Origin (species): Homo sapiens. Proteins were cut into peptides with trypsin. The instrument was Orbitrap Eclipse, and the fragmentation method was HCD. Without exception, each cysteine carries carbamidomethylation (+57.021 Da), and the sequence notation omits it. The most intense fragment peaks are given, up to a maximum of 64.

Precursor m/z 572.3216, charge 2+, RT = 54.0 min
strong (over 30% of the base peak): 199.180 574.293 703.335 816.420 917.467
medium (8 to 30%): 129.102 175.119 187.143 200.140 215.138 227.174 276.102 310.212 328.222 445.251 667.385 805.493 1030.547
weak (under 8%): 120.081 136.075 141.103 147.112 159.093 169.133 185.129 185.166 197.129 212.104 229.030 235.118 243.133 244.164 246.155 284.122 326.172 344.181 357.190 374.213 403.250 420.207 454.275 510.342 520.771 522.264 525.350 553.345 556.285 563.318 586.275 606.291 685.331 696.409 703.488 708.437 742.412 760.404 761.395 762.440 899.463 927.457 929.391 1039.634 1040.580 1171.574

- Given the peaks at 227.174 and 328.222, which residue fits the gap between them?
  The residue mass of threonine (T) is 101.048, which matches the gap of 101.048.

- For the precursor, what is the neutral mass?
  A neutral mass of 1142.629 Da follows from (m/z − 1.00728) × 2.

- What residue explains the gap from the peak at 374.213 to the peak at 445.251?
  Here the gap is 71.038, a match for alanine (A) with its residue mass of 71.037.

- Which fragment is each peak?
  175.119 (y1); 187.143 (internal LT-CO); 197.129 (internal LT-H2O); 199.180 (a2); 215.138 (internal LT); 227.174 (b2); 243.133 (internal LE); 246.155 (y2); 310.212 (b3-H2O); 326.172 (internal TLE-H2O); 328.222 (b3); 344.181 (internal TLE); 357.190 (y3-NH3); 374.213 (y3); 445.251 (y4); 556.285 (y5-H2O); 563.318 (parent-H2O 2+); 574.293 (y5); 685.331 (y6-H2O); 703.335 (y6); 816.420 (y7); 899.463 (y8-H2O); 917.467 (y8); 1030.547 (y9)

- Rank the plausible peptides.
  LLTLEEAQAR
Posterior probability: 99%

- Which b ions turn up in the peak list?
  b2 and b3.

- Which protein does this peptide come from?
  Rho GTPase-activating protein 32 (ARHGAP32, A7KAX9), residues 597 to 606 (not unique: other genes encoding it, 1).

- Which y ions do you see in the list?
  y1, y2, y3, y4, y5, y6, y7, y8 and y9.